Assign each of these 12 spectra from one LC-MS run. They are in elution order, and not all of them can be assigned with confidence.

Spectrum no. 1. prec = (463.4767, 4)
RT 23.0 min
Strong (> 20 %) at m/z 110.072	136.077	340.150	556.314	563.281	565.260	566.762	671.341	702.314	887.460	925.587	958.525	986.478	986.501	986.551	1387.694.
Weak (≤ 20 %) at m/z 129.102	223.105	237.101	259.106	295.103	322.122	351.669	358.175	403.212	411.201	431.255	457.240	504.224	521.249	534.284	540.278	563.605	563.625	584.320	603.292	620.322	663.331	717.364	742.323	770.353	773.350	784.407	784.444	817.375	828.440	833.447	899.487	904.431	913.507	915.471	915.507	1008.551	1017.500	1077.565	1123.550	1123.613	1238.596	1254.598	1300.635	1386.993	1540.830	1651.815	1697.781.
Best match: YSNRVVDLMAHMASKE
P(correct): 0.99
Explained intensity: 33%; Bond coverage: 8 of 15; Protein: Glyceraldehyde-3-phosphate dehydrogenase (GAPDH, P04406); Taxon: Homo sapiens; Neutral mass: 1849.878 Da; Stretches of unproven order: S2-R4, L8-M9, M12-E16
Interpreted peaks: y5+ 565.26; y6+ +H 702.31; y6++ 351.67; y7+ +A 773.35; y9+ +LM 1017.50; y10++ +D 566.76; y11+++ +V 411.20; y15+++ 563.28; b4+ 521.25; b5+ +V 620.32; b4-NH3+ 504.22; b5-NH3+ 603.29; b7-NH3+ 817.38; a2+ 223.11; immonium H 110.07; immonium Y 136.08

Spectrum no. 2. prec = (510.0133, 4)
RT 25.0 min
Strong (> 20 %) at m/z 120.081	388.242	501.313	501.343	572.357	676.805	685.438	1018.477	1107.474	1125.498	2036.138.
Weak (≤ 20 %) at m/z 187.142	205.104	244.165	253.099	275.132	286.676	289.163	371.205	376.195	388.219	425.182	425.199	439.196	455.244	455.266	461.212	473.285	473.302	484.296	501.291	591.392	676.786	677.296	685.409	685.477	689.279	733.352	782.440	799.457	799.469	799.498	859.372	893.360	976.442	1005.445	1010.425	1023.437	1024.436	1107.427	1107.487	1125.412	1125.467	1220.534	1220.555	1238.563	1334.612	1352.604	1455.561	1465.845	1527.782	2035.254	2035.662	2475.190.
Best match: MPHHDASTFTINIALNRV
P(correct): 0.90
Explained intensity: 45%; Bond coverage: 7 of 17; Protein: Procollagen-lysine,2-oxoglutarate 5-dioxygenase 1 (PLOD1, Q02809); Taxon: Homo sapiens; Neutral mass: 2036.024 Da; Stretches of unproven order: M1-A6, S7-F9, L15-V18
Interpreted peaks: y4+ 501.31; y5+ +A 572.36; y5++ 286.68; y6+ +I 685.44; y7+ +N 799.47; b6+ 689.28; b9+ +STF 1024.44; b10+ +T 1125.47; b11+ +I 1238.56; b12+ +N 1352.60; b12++ 676.81; b13++ +I 733.35; y3-NH3+ 371.21; y4-NH3+ 484.30; y7-NH3+ 782.44; b10-H2O+ 1107.47; b11-H2O+ 1220.56; b12-H2O+ 1334.61; immonium F 120.08

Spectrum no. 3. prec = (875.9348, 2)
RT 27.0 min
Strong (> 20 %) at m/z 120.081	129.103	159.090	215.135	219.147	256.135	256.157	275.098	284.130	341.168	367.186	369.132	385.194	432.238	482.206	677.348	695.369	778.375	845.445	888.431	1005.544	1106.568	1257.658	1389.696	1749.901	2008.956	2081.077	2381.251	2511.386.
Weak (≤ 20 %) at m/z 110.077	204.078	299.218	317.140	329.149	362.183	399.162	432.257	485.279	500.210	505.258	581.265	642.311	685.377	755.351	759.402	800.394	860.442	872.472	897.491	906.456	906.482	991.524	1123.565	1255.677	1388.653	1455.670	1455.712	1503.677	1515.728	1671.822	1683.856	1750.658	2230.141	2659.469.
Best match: FVDPWTVQTSSAKGID
P(correct): 0.90
Explained intensity: 27%; Bond coverage: 5 of 15; Protein: Tryptophan--tRNA ligase, cytoplasmic (WARS1, P23381); Taxon: Homo sapiens; Neutral mass: 1749.855 Da; Stretches of unproven order: F1-D3, P4-W5, T6-V7, Q8-T9, S10-A12, K13-D16
Interpreted peaks: y4+ 432.24; y7+ +SSA 677.35; y9+ +QT 906.46; y11+ +TV 1106.57; y13+ +PW 1389.70; y5-H2O+ 485.28; y9-H2O+ 888.43; a2+ 219.15; internal DPWT 500.21; immonium F 120.08; immonium W 159.09

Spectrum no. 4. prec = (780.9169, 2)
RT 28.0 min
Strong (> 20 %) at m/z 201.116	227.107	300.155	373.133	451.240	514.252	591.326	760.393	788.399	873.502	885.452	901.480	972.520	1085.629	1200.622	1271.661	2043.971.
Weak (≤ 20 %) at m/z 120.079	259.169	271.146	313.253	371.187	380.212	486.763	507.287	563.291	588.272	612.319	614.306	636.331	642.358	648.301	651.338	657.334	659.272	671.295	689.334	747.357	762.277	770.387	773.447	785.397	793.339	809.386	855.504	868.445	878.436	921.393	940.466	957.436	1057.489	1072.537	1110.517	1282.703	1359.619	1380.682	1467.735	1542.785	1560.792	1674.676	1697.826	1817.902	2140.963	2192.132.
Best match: RSTQDTVIALDALSA
P(correct): 0.99
Explained intensity: 40%; Bond coverage: 7 of 14; Neutral mass: 1559.819 Da; Stretches of unproven order: R1-D5, L10-D11, L13-A15
Interpreted peaks: y8+ 773.45; b5+ 588.27; b6+ +T 689.33; b7+ +V 788.40; b8+ +I 901.48; b8++ 451.24; b9+ +A 972.52; b9++ 486.76; b11+ +LD 1200.62; b12+ +A 1271.66; b12++ 636.33; y7-H2O+ 642.36; b7-H2O+ 770.39; internal ALD 300.16

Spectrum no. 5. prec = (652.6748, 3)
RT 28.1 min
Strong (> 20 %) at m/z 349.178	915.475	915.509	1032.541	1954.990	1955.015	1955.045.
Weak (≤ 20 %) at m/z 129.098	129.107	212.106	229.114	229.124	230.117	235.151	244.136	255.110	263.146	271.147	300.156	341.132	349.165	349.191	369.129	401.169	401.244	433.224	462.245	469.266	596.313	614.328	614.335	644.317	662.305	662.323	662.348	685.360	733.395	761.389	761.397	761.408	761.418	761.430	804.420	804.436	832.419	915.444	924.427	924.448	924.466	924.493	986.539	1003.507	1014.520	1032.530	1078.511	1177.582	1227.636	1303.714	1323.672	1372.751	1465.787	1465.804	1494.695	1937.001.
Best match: DRVKDFATVYVEAIKDS
P(correct): 0.90
Explained intensity: 27%; Bond coverage: 8 of 16; Protein: Apolipoprotein A-I (APOA1, P15497); Taxon: Bos taurus; Neutral mass: 1955.003 Da; Stretches of unproven order: R2-D5, T8-V9, E12-I14, K15-S17
Interpreted peaks: y3+ +KDS 349.18; y6+ +EAI 662.35; y7+ +V 761.41; y8+ +Y 924.47; y16+++ 614.34; b5+ 614.33; b6+ +F 761.40; b7+ +A 832.42; b9+ +TV 1032.54; b14++ 804.42; y6-H2O+ 644.32; b2-NH3+ 255.11; b5-H2O+ 596.31; b8-H2O+ 915.48; b9-H2O+ 1014.52; b10-H2O+ 1177.58; a2+ 244.14; a7+ 804.44; internal VEA 300.16

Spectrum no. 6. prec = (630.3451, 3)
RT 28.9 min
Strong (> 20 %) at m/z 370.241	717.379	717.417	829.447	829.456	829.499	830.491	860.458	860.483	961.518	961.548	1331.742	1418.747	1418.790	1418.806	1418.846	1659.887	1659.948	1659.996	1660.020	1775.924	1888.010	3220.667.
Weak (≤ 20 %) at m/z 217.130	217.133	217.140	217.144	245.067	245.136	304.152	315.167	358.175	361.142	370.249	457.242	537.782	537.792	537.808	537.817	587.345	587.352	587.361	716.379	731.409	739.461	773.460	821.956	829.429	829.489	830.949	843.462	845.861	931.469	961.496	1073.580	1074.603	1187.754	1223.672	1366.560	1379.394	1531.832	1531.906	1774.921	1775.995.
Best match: IDEISGSIITSKILDRE
P(correct): 0.99
Explained intensity: 23%; Bond coverage: 9 of 16; Protein: Desmocollin-3 (DSC3, Q14574); Taxon: Homo sapiens; Neutral mass: 1888.013 Da; Stretches of unproven order: G6-I8, K12-E17
Interpreted peaks: y6+ 773.46; y7+ +S 860.48; y8+ +T 961.52; y9+ +I 1074.60; y9++ 537.81; y12+ +GSI 1331.74; y13+ +S 1418.79; y14+ +I 1531.83; y15++ +E 830.95; y16+ +D 1775.92; y7-NH3+ 843.46; y15-H2O++ 821.96

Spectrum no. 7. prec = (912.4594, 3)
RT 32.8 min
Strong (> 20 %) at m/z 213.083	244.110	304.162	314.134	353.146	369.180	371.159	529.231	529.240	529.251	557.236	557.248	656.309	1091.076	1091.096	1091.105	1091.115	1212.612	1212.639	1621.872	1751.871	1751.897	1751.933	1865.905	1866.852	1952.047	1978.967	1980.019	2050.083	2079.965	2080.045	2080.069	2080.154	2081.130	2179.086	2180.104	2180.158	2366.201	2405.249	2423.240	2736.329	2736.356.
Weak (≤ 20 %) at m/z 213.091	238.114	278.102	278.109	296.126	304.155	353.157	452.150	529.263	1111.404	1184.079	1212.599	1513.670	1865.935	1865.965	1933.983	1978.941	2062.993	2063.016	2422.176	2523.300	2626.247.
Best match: DPTGWVTIDENTGSIKVFRSLDRE
P(correct): 0.90
Explained intensity: 19%; Bond coverage: 8 of 23; Protein: Desmocollin-2 (DSC2, Q02487); Taxon: Homo sapiens; Neutral mass: 2734.356 Da; Stretches of unproven order: D1-P2, T7-I8, D9-E10, N11-D22, R23-E24
Interpreted peaks: y2+ +RE 304.16; y14+ 1621.87; y16+ +DE 1865.94; y18+ +TI 2080.07; y22+ 2523.30; b2+ +DP 213.08; b3+ +T 314.13; b4+ +G 371.16; b5+ +W 557.24; b6+ +V 656.31; y18-NH3+ 2063.02; y21-NH3+ 2405.25; b3-H2O+ 296.13; b4-H2O+ 353.15; a5+ 529.24

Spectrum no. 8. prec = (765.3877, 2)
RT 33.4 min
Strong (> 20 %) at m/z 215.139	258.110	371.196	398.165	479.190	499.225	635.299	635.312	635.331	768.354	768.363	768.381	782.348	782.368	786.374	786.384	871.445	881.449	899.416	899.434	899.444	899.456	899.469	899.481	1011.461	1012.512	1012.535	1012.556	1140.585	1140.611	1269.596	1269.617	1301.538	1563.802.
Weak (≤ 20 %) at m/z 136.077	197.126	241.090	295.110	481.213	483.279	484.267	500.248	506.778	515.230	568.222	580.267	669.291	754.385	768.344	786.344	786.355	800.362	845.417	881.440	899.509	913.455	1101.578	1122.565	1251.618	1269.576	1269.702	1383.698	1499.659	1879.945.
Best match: VPGDQTSTIIQELE
P(correct): 0.90
Explained intensity: 24%; Bond coverage: 6 of 13; Protein: Tenascin (TNC, P24821); Taxon: Homo sapiens; Neutral mass: 1528.761 Da; Stretches of unproven order: V1-P2, G3-T8, L13-E14
Interpreted peaks: b2+ +VP 197.13; b8+ 786.36; b9+ +I 899.44; b10+ +I 1012.54; b11+ +Q 1140.59; b12+ +E 1269.62; b6-H2O+ 580.27; b8-H2O+ 768.35; b9-H2O+ 881.44; b11-H2O+ 1122.57; b12-H2O+ 1251.62; a9+ 871.45; internal PGDQ 398.17

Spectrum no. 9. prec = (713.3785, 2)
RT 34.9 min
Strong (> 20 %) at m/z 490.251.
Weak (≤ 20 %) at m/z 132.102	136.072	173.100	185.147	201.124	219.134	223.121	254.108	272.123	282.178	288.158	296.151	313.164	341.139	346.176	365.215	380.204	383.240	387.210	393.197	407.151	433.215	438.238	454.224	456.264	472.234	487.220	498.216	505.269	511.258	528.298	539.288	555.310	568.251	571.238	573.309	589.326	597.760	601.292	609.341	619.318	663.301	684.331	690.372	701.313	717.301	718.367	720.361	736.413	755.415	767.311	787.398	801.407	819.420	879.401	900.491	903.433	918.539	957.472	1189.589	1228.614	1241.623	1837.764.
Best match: YSLSSVVTVPSSSL
P(correct): 0.90
Explained intensity: 27%; Bond coverage: 6 of 13; Neutral mass: 1424.742 Da; Stretches of unproven order: Y1-V7
Interpreted peaks: y1+ +L 132.10; y2+ +S 219.13; y4+ +SS 393.20; y5+ +P 490.25; y6+ +V 589.33; y7+ +T 690.37; y2-H2O+ 201.12; y3-H2O+ 288.16; b3-H2O+ 346.18; b8-H2O+ 819.42; internal PSS 272.12

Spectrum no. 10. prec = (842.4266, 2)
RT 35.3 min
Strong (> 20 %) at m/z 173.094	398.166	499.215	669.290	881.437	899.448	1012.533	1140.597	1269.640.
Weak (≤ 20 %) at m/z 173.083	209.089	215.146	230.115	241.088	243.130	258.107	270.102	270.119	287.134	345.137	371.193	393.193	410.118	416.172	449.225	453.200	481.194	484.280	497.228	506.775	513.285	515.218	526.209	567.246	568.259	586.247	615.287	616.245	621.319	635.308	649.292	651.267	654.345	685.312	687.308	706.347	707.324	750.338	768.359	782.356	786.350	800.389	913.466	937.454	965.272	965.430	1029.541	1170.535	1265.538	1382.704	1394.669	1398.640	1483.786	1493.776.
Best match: VPGDQTSTIIQELEPG
P(correct): 0.99
Explained intensity: 62%; Bond coverage: 9 of 15; Protein: Tenascin (TNC, P24821); Taxon: Homo sapiens; Neutral mass: 1682.839 Da; Stretches of unproven order: V1-Q5, T6-S7, P15-G16
Interpreted peaks: y2+ +PG 173.09; b5+ 497.23; b7+ +TS 685.31; b8+ +T 786.35; b9+ +I 899.45; b10+ +I 1012.53; b11+ +Q 1140.60; b12+ +E 1269.64; b13+ +L 1382.70; b8-H2O+ 768.36; b9-H2O+ 881.44; b14-H2O+ 1493.78; internal QT 230.12; internal QE 258.11; internal IQE 371.19; internal PGDQ 398.17; internal IIQE 484.28; internal PGDQT 499.22; internal PGDQTS 586.25

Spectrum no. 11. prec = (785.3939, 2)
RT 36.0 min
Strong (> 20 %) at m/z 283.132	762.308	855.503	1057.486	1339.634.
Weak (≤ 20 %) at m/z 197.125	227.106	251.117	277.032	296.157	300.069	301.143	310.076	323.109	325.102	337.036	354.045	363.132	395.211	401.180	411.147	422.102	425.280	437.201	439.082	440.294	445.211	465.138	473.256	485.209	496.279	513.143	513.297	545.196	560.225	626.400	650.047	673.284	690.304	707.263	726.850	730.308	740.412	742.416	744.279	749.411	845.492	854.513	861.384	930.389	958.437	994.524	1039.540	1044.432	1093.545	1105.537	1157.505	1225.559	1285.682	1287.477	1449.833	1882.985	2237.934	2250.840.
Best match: VPVPEFADSDPANIV
P(correct): 0.90
Explained intensity: 20%; Bond coverage: 5 of 14; Protein: Integral membrane protein 2B (ITM2B, Q9Y287); Taxon: Homo sapiens; Neutral mass: 1568.773 Da; Stretches of unproven order: V1-P2, V3-A7, D8-D10, P11-A12, I14-V15
Interpreted peaks: y5+ 513.30; b2+ +VP 197.13; b7+ 740.41; b10+ +DSD 1057.49; b12+ +PA 1225.56; b13+ +N 1339.63; y5-NH3+ 496.28

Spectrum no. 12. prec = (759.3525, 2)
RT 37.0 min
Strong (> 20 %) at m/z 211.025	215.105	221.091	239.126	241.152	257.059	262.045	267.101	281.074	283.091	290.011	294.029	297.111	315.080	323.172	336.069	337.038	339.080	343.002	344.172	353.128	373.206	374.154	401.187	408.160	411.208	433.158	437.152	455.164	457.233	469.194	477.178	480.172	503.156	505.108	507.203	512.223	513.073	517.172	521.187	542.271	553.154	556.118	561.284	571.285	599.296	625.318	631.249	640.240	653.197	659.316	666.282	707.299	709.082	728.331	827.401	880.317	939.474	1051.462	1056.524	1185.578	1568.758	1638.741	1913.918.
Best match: DVIDSIEANVENAE
P(correct): 0.60
Not ruled out: other (0.40)
Neutral mass: 1516.690 Da
Interpreted peaks: b2+ +DV 215.11; b10+ 1056.52; b11+ +E 1185.58; y7-H2O+ 728.33; b6-H2O+ 625.32

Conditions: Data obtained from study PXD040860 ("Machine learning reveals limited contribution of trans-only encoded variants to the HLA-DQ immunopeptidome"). Species of origin: Homo sapiens. The sample: run type: fraction series; strain: IHW09052; material: HLA-homozygous B lymphoblastoid cells; medium: RPMI with 15% fetal bovine serum and sodium pyruvate; extract: HLA-DQ-bound peptides (SPVL3 antibody affinity eluate); fraction: RP-HPLC fraction 23. Enzyme: none (no digestion step). MS/MS acquired on TripleTOF 5600.